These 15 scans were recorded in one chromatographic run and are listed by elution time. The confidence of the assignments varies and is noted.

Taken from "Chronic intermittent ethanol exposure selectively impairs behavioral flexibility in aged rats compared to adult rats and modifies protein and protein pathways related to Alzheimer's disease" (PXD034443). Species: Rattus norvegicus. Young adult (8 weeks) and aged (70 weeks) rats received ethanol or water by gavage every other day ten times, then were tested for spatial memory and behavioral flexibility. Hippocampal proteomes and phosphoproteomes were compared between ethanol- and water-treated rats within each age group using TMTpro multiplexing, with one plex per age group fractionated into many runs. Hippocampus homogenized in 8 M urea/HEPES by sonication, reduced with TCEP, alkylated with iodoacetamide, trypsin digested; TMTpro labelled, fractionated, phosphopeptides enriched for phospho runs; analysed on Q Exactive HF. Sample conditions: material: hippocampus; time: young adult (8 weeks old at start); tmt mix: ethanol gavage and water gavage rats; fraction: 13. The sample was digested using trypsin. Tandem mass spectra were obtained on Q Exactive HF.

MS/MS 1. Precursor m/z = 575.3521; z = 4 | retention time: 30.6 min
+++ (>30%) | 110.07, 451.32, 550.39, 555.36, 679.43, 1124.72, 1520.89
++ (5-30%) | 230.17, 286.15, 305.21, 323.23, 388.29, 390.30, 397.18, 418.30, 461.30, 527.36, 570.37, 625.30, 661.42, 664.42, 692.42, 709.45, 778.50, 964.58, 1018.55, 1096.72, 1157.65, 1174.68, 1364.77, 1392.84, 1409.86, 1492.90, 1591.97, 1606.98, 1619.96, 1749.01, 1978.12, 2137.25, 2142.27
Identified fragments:
mz,ion
110.07,immonium H
305.21,whole tag
390.30,a1
397.18,internal-PGGGQ
418.30,b1
451.32,y1
527.36,a2
550.39,y2
555.36,b2
570.37,internal-HK(tmtpro)
661.42,y3-H2O
664.42,a3
679.43,y3
692.42,b3
778.50,y4
1096.72,a4
1124.72,b4
1157.65,y9-NH3
1174.68,y9
1392.84,b8
1492.90,a9
1520.89,b9
1591.97,a10
1606.98,y10
1619.96,b10
1749.01,b11
Proposed peptide: (tmtpro)-IHHK(tmtpro)PGGGQVEVK(tmtpro), 99%
Molecular formula: C85[13C]21H175N23[15N]6O26; Share of listed intensity explained: 82%; Backbone bonds with an ion: 9 of 12; Order not shown by the fragments: P5-G8

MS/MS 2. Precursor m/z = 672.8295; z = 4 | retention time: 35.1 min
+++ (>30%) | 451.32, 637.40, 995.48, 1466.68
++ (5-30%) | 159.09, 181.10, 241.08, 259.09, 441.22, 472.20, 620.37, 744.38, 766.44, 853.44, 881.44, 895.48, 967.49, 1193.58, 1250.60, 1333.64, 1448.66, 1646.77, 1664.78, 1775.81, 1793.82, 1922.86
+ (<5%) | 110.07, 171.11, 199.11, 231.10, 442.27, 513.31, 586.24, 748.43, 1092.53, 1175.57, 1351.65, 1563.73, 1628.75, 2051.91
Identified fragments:
mz,ion
110.07,immonium H
159.09,immonium W
171.11,internal-PT-CO
181.10,internal-PT-H2O
199.11,internal-PT
231.10,internal-TE
241.08,internal-EE-H2O
259.09,internal-EE
441.22,b5^2
442.27,b1
451.32,y1
472.20,internal-PTGTD
513.31,b2
620.37,y2-NH3
637.40,y2
744.38,b4
748.43,y3-H2O
766.44,y3
853.44,a5
881.44,b5
895.48,y4
967.49,a6
995.48,b6
1092.53,b7
1175.57,b8-H2O
1193.58,b8
1250.60,b9
1333.64,b10-H2O
1351.65,b10
1448.66,b11-H2O
1466.68,b11
1563.73,b12
1646.77,b13-H2O
1664.78,b13
1775.81,b14-H2O
1793.82,b14
1922.86,b15
2051.91,b16
Proposed peptide: (tmtpro)-HAC(cam)AHNPTGTDPTEEEWK(tmtpro), 99%
Molecular formula: C103[13C]14H176N28[15N]4O38S; Share of listed intensity explained: 99%; Backbone bonds with an ion: 16 of 17; Order not shown by the fragments: C3-A4

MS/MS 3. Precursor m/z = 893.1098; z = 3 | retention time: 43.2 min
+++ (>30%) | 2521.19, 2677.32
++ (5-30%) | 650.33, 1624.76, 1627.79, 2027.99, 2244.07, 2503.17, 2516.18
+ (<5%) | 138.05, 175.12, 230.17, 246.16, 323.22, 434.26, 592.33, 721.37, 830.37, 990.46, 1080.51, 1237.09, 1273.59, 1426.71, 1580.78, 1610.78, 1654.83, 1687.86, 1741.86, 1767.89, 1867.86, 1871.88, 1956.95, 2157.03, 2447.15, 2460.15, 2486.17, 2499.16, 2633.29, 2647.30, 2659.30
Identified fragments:
mz,ion
175.12,y1
434.26,b1
592.33,b3
650.33,y5
721.37,b4
990.46,y8
1080.51,b8
1426.71,y12-NH3
1580.78,y14-NH3
1654.83,y15
1687.86,b14
1741.86,y16
1767.89,b15-NH3
1956.95,y18
2027.99,b17
2157.03,y20
2244.07,y21
2486.17,b21-NH3
2677.32,precursor
Proposed peptide: (tmtpro)-ESAEQSSGPGPSLRPQN(deam)STTWR, 85%
Molecular formula: C106[13C]7H178N32[15N]2O41; Share of listed intensity explained: 54%; Backbone bonds with an ion: 10 of 21; Order not shown by the fragments: Q5-S6, P9-R14, P15-N17, S18-W21

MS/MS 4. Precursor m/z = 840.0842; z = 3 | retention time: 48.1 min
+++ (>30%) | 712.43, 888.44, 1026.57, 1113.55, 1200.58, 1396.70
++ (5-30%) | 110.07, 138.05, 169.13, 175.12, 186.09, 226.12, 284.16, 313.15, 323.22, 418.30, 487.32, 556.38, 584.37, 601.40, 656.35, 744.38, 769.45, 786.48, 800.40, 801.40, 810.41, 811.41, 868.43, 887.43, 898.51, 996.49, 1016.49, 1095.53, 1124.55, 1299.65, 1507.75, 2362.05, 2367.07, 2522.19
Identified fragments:
mz,ion
175.12,y1
284.16,internal-PVS
418.30,b1
487.32,b2-H3PO4
584.37,b3-H3PO4
656.35,y5
712.43,b4-H3PO4
769.45,b5-H3PO4
800.40,y7
810.41,b4
887.43,y8
1095.53,y10-NH3
Proposed peptide: (tmtpro)-LS(ph)PQGQQPVSPQSGSPQQQR, 90%
Molecular formula: C96[13C]7H170N31[15N]2O38P; Share of listed intensity explained: 24%; Backbone bonds with an ion: 6 of 19; Order not shown by the fragments: S2-Q4, G5-Q12, G14-S15, P16-Q19

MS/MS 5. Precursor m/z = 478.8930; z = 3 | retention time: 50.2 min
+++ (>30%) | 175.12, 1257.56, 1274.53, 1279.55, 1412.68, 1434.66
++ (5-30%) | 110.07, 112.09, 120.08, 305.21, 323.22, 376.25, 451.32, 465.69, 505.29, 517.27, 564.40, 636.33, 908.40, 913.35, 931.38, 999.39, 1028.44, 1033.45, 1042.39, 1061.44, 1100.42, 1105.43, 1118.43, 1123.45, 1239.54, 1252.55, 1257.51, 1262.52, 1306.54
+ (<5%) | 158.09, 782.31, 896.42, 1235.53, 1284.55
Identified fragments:
mz,ion
112.09,immonium R-NH3
158.09,y1-NH3
175.12,y1
305.21,whole tag
376.25,b1
465.69,y7^2
505.29,b2
517.27,y4
636.33,b3
782.31,y6-NH3
913.35,y7-NH3
1042.39,y8-NH3
1434.66,precursor
Proposed peptide: (tmtpro)-AEMMELNDR and a sodium ion in place of a proton (+21.982 Da), position not fixed by the fragments, 90%

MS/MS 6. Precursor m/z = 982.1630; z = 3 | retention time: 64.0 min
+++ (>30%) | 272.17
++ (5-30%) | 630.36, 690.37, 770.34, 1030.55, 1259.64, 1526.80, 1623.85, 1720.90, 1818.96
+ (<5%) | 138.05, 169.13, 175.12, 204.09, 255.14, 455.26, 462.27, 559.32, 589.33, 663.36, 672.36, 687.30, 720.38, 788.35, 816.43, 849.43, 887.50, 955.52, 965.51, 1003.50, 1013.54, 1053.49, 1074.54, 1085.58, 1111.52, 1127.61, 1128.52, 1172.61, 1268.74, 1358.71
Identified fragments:
mz,ion
175.12,y1
589.33,b4-H3PO4
630.36,y6
687.30,b4
690.37,b5-H3PO4
770.34,b5-H2O
788.35,b5
965.51,y10-H2O
1030.55,y22^2
1053.49,b8-H2O
1127.61,b10-H3PO4
1128.52,b9
Proposed peptide: (tmtpro)-SS(ph)GATPVSGPPPPAVSSTPAGQPTAVSR, 50%; alternatively (tmtpro)-S(ph)SGATPVSGPPPPAVSSTPAGQPTAVSR, 35%
The doubt is over which residue is modified.

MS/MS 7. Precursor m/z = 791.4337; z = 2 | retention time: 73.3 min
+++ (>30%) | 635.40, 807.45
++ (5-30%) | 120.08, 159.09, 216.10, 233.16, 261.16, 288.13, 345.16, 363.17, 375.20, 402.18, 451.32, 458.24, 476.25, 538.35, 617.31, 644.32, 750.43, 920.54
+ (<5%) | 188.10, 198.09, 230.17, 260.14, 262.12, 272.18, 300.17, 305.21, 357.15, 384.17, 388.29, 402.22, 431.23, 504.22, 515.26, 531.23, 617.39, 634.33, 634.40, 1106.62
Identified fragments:
mz,ion
120.08,immonium F
159.09,immonium W
188.10,internal-NT-CO
198.09,internal-NT-H2O
216.10,internal-NT
233.16,a2
260.14,internal-TW-CO
261.16,b2
262.12,internal-FN
272.18,internal-WL-CO
288.13,internal-TW
300.17,internal-WL
305.21,whole tag
345.16,internal-FNT-H2O
363.17,internal-FNT
375.20,b3
384.17,internal-NTW-H2O
402.18,internal-NTW
451.32,y1
458.24,b4-H2O
476.25,b4
515.26,internal-NTWL
538.35,y2
617.39,y3-H2O
635.40,y3
644.32,b5-H2O
750.43,y4
807.45,y5
920.54,y6
1106.62,y7
Proposed peptide: IFNTWLGDPSK(tmtpro), 99%
Molecular formula: C68[13C]7H113N15[15N]2O20; Share of listed intensity explained: 91%; Backbone bonds with an ion: 9 of 10; Order not shown by the fragments: I1-F2

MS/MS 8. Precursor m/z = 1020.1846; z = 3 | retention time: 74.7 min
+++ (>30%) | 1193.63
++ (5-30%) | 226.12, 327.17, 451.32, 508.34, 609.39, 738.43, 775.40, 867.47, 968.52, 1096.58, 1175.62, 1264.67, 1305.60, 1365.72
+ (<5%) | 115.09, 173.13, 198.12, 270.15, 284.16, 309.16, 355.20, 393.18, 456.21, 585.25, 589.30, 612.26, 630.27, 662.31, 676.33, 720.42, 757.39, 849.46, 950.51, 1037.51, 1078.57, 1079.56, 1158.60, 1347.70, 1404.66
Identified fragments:
mz,ion
173.13,a2
198.12,internal-PQ-CO
226.12,internal-PQ
270.15,b3-H2O
309.16,internal-PQT-H2O
327.17,internal-PQT
393.18,internal-SSFA
451.32,y1
456.21,internal-PQTE
508.34,y2
585.25,internal-PQTEE
589.30,b6-H2O
609.39,y3
676.33,b7-H2O
720.42,y4-H2O
738.43,y4
775.40,b8-H2O
849.46,y5-H2O
867.47,y5
950.51,y6-H2O
968.52,y6
1078.57,y7-H2O
1079.56,y7-NH3
1096.58,y7
1175.62,y8-H2O
1193.63,y8
1264.67,y9
1305.60,b13-H2O
1347.70,y10-H2O
1365.72,y10
1404.66,b14-H2O
Proposed peptide: LSSFATSVAEDQSVASLTAPQTEETGK(tmtpro), 90%
Molecular formula: C124[13C]7H213N31[15N]2O50; Share of listed intensity explained: 92%; Backbone bonds with an ion: 10 of 26; Order not shown by the fragments: L1-L17

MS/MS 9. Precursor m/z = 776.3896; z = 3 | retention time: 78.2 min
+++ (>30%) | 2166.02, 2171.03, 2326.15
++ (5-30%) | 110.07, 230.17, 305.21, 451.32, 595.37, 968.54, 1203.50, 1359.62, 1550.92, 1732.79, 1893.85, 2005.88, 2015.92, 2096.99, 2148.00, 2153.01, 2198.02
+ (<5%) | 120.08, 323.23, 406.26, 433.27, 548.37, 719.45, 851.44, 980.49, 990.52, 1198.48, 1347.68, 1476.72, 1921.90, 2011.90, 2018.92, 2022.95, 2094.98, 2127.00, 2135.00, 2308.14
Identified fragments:
mz,ion
305.21,whole tag
406.26,b1
451.32,y1
595.37,y3
851.44,b5
968.54,y6
980.49,b6
1347.68,y9
1359.62,b9
1476.72,y10
1732.79,b12
1921.90,y14
Proposed peptide: (tmtpro)-TTTNEELEDMLESGK(tmtpro) with a sodium ion in place of a proton (+21.982 Da) (unlocalised), 40%

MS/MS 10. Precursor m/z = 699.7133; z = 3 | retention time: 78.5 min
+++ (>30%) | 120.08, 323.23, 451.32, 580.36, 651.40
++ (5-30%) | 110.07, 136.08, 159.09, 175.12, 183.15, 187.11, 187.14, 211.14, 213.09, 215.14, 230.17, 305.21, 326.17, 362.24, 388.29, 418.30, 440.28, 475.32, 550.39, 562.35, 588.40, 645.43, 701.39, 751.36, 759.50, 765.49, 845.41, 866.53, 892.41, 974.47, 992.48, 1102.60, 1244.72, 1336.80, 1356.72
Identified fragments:
mz,ion
187.11,b2
305.21,whole tag
451.32,y1
562.35,y2-H2O
580.36,y2
651.40,y3
Proposed peptide: VSSTATTQDVIETLAEK(tmtpro), 85%
Molecular formula: C83[13C]7H154N20[15N]2O34; Share of listed intensity explained: 37%; Backbone bonds with an ion: 4 of 16; Order not shown by the fragments: V1-S2, S3-L14

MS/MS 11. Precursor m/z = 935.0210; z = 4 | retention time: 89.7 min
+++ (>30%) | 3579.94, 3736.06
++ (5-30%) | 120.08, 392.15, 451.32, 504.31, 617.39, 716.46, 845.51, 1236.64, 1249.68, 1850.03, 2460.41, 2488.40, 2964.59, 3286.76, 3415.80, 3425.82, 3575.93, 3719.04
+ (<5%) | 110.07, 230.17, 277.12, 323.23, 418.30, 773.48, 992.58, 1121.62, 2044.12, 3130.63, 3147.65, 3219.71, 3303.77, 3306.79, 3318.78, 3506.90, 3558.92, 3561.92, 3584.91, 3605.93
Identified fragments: none made
Proposed peptide: no reliable match

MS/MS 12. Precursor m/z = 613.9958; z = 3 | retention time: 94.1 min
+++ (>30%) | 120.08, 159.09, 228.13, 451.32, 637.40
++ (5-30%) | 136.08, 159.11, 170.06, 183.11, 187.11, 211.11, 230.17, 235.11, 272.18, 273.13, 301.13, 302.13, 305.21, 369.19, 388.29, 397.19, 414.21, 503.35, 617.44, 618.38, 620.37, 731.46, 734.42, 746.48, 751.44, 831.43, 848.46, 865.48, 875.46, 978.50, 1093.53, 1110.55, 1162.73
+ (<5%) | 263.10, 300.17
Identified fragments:
mz,ion
120.08,immonium F
159.09,immonium W
159.11,internal-SV-CO
187.11,internal-SV
211.11,b2-NH3
228.13,b2
235.11,internal-DF-CO
263.10,internal-DF
272.18,internal-WL-CO
273.13,internal-NW-CO
300.17,internal-WL
301.13,internal-NW
302.13,internal-SVD
305.21,whole tag
397.19,b3-NH3
414.21,b3
451.32,y1
620.37,y2-NH3
637.40,y2
734.42,y3-NH3
751.44,y3
848.46,y4-NH3
865.48,y4
1110.55,y6-NH3
Proposed peptide: LNWLSVDFNNWK(tmtpro), 99%
Molecular formula: C81[13C]7H127N19[15N]2O22; Share of listed intensity explained: 80%; Backbone bonds with an ion: 6 of 11; Order not shown by the fragments: L1-N2, L4-F8

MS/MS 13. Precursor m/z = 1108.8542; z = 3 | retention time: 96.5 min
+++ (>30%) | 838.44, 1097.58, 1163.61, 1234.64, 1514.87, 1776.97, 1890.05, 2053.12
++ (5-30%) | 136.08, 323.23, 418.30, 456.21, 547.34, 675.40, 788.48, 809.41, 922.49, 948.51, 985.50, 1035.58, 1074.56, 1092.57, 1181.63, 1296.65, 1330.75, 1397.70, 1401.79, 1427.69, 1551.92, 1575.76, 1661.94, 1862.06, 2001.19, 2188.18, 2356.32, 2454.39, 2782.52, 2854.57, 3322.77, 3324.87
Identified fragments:
mz,ion
136.08,immonium Y
418.30,b1
547.34,b2
675.40,b3
788.48,b4
838.44,y7
948.51,b5
985.50,y8
1074.56,b7-H2O
1092.57,b7
1163.61,b8
1181.63,y10-CH4SO
1234.64,b9
1296.65,y11-CH4SO
1397.70,b10
1427.69,y12-CH4SO
Proposed peptide: (tmtpro)-IEQLC(cam)SGAAYC(cam)QFMDM(ox)LFPGC(cam)VHLR via the M+1 peak, 45%; alternatively (tmtpro)-IEQLC(cam)SGAAYC(cam)QFM(ox)DMLFPGC(cam)VHLR via the M+1 peak, 40%
The doubt is over which residue is modified.

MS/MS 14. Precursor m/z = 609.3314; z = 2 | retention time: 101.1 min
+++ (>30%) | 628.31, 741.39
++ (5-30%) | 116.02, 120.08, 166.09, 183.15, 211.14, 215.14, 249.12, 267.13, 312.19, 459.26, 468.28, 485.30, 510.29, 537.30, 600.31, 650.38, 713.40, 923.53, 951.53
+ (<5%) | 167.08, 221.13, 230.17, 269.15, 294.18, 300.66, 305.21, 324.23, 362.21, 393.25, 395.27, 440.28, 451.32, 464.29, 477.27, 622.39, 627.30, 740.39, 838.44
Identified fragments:
mz,ion
120.08,immonium F
166.09,y1
183.15,internal-LP-CO
211.14,internal-LP
215.14,internal-LT
249.12,y2-H2O
267.13,y2
294.18,internal-PLT-H2O
305.21,whole tag
312.19,internal-PLT
324.23,internal-LPL
362.21,y3-H2O
440.28,a1
459.26,y4-H2O
468.28,b1
477.27,y4
600.31,a2
628.31,b2
713.40,a3
741.39,b3
838.44,b4
923.53,a5
951.53,b5
Proposed peptide: (tmtpro)-YC(cam)LPLTF, 99%
Molecular formula: C52[13C]7H89N9[15N]2O14S; Share of listed intensity explained: 85%; Backbone bonds with an ion: 6 of 6; Order not shown by the fragments: none

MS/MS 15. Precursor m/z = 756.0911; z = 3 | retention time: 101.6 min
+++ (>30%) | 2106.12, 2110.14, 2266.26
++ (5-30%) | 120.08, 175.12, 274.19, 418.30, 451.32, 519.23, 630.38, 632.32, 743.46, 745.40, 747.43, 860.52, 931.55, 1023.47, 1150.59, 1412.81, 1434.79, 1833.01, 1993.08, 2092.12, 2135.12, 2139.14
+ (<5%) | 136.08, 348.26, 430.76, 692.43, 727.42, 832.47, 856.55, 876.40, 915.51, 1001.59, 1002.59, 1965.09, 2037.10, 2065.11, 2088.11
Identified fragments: none made
Proposed peptide: none found